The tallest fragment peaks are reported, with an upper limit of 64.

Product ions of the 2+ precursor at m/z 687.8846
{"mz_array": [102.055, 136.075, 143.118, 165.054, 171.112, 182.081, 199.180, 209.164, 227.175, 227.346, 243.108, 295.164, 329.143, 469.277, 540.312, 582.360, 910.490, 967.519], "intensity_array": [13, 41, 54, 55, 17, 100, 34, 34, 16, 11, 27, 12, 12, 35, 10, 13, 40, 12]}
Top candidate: LINQLAQELGIY
Reliability: 99%
Not ruled out: -
Molecular formula: C63H103N15O19; Matched intensity: 83%; Backbone bonds with an ion: 6 of 11; Protein: C-1-tetrahydrofolate synthase, cytoplasmic (ADE3, P07245); Position in protein: 334-345; Species: Saccharomyces cerevisiae; Neutral mass: 1373.755 Da; Cleavage: one end was not made by the enzyme
Matched peaks: 102.055 imm. E, 136.075 imm. Y, 143.118 int(LG-CO), 171.112 int(LG), 182.081 y1, 199.180 a2, 209.164 b2-H2O, 227.175 b2, 243.108 int(NQ), 295.164 y2, 329.143 int(AQE), 469.277 b4, 582.360 b5, 910.490 b8

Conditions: Source organism: Saccharomyces cerevisiae. Experimental condition: strain: BY4741; material: cells; genotype: ARD1-protein A tagged; treatment: bait Ard1p (NatA); extract: IgG affinity purification of translating ribosomes (sel-TRAP). The proteins underwent trypsin digestion. Run on Q Exactive, fragmented with HCD.